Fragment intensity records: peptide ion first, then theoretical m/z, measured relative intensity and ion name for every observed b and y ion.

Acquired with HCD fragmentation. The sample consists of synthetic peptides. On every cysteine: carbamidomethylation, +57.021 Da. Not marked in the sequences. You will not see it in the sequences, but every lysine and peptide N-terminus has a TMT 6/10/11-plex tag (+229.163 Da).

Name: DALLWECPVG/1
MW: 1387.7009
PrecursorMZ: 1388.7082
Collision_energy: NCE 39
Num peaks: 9
272.160 4 y3
345.197 40 b1
416.234 78 b2
432.191 1 y4
529.318 100 b3
642.402 54 b4
828.482 10 b5
957.524 8 b6
1117.555 1 b7

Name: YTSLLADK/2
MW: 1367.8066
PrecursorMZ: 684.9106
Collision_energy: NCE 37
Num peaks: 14
376.276 100 y1
393.234 42 b1
491.303 23 y2
494.281 22 b2
562.340 40 y3
581.313 39 b3
675.424 30 y4
694.397 44 b4
788.508 13 y5
807.481 39 b5
875.540 21 y6
878.518 20 b6
976.588 33 y7
993.545 41 b7

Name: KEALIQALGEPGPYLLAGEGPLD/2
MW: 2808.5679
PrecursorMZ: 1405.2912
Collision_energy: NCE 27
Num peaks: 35
344.182 16 y3
401.203 19 y4
530.246 5 y5
587.267 25 y6
587.428 6 b1
658.304 28 y7
716.471 5 b2
771.388 19 y8
787.508 4 b3
804.990 3 b11++
833.501 5 b12++
884.472 9 y9
900.592 12 b4
963.559 16 b14++
1013.676 25 b5
1020.101 31 b15++
1076.643 46 b16++
1112.161 53 b17++
1140.672 19 b18++
1141.734 17 b6
1144.589 8 y11
1201.610 4 y12
1205.193 70 b19++
1212.772 18 b7
1233.704 37 b20++
1282.230 2 b21++
1298.663 100 y13
1325.856 39 b8
1338.772 29 b22++
1382.877 11 b9
1427.705 3 y14
1484.727 10 y15
1511.920 86 b10
1597.811 2 y16
1665.994 3 b12

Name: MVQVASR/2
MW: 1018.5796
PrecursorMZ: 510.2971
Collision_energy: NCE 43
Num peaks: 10
175.119 71 y1
262.151 9 y2
333.188 5 y3
361.211 51 b1
460.279 55 b2
560.315 18 y5
588.338 100 b3
659.383 28 y6
687.406 33 b4
758.443 15 b5

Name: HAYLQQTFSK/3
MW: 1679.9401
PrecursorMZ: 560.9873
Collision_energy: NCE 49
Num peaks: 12
184.118 5 b1++
219.637 5 b2++
301.168 5 b3++
367.229 82 b1
376.276 25 y1
438.266 100 b2
463.308 40 y2
601.330 57 b3
610.376 15 y3
711.424 7 y4
714.414 11 b4
842.472 3 b5

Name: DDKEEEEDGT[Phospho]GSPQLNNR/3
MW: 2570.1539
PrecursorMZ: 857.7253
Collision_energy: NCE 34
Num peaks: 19
175.119 12 y1
289.162 6 y2
345.197 15 b1
371.204 5 y6++
403.205 7 y3
409.245 4 b3++
460.224 23 b2
473.766 19 b4++
516.289 6 y4
538.287 19 b5++
602.809 21 b6++
667.330 19 b7++
724.843 100 b8++
741.400 42 y6
753.354 16 b9++
828.432 7 y7
885.454 37 y8
1113.989 5 y17++
1123.489 4 y10

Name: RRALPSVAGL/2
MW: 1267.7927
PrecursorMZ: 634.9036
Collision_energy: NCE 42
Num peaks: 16
132.102 66 y1
189.123 100 y2
260.160 23 y3
386.271 28 b1
412.277 17 b5++
455.793 83 b6++
505.327 64 b7++
540.846 32 b8++
542.372 13 b2
543.314 23 y6
569.356 28 b9++
613.410 8 b3
726.494 9 b4
823.546 4 b5
883.536 9 y9
910.578 6 b6

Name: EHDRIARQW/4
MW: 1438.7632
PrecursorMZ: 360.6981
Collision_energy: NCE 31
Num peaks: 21
205.097 9 y1
248.639 23 b2++
256.471 14 b4+++
306.153 14 b3++
317.845 4 b6+++
359.213 100 b1
361.193 18 y8+++
369.879 35 b7+++
384.204 22 b4++
412.565 18 b8+++
415.243 16 y6++
440.746 3 b5++
472.757 48 y7++
476.264 22 b6++
489.257 8 y3
496.272 12 b2
541.286 22 y8++
554.315 11 b7++
560.294 18 y4
611.299 22 b3
673.378 12 y5

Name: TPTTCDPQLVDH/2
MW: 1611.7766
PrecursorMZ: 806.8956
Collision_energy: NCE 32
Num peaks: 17
156.077 48 y1
271.104 50 y2
331.218 31 b1
370.172 18 y3
483.256 9 y4
529.318 5 b3
630.366 8 b4
708.367 34 y6
790.397 8 b5
823.394 1 y7
905.424 100 b6
1002.476 2 b7
1130.535 18 b8
1243.619 11 b9
1282.573 5 y11
1342.687 9 b10
1457.714 9 b11

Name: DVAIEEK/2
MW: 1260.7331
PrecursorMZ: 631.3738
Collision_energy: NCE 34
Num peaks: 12
345.197 100 b1
376.276 59 y1
444.266 57 b2
505.318 63 y2
515.303 84 b3
628.387 59 b4
634.361 78 y3
747.445 53 y4
757.429 51 b5
818.482 73 y5
886.472 38 b6
917.551 55 y6

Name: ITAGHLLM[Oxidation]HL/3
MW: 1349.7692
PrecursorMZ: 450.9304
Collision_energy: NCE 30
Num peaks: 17
132.102 13 y1
269.161 29 y2
343.254 7 b1
355.213 84 b5++
390.215 6 y6++
411.755 45 b6++
416.196 8 y3
444.302 10 b2
468.297 26 b7++
515.339 13 b3
529.280 14 y4
541.815 36 b8++
572.361 100 b4
610.345 10 b9++
642.364 14 y5
709.419 16 b5
935.588 2 b7